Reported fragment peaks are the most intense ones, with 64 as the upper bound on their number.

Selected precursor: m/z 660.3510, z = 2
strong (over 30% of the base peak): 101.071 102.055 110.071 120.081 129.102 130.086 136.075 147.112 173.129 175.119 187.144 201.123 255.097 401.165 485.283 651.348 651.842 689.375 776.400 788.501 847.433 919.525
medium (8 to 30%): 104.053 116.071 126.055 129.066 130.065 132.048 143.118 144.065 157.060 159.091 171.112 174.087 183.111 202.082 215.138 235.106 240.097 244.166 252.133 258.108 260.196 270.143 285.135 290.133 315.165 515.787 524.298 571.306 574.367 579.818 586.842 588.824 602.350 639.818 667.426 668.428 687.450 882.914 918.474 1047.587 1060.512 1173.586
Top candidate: [Acetyl]-TEQMTLRGTLK [firm, 99%]
Precursor error: -3.1 ppm | Bond coverage: 8 of 10 | Protein match: Small ribosomal subunit protein RACK1 (RACK1, P63244) | Location: 2-12 | Precursor neutral mass: 1318.687 Da | Stretches of unproven order: R7-T9
Marked peaks: {"101.071": "Q immonium", "102.055": "E immonium", "104.053": "M immonium", "116.071": "a1", "129.102": "y1-18", "130.086": "y1-17", "144.065": "b1", "147.112": "y1", "255.097": "b2-18", "260.196": "y2", "401.165": "b3", "515.787": "y9-17^2", "524.298": "y9^2", "574.367": "y5", "579.818": "y10-18^2", "588.824": "y10^2", "651.348": "precursor-18^2", "651.842": "precursor-17^2", "687.450": "y6", "788.501": "y7", "919.525": "y8", "1047.587": "y9", "1060.512": "b9", "1173.586": "b10"}

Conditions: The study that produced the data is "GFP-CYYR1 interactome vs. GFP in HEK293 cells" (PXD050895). organism=Homo sapiens. Sample conditions: strain: HEK293; material: cell lysate; extract: GFP-Trap affinity pull-down. Protein digestion was performed with trypsin. Fragmentation by HCD; spectra measured on Q Exactive HF-X.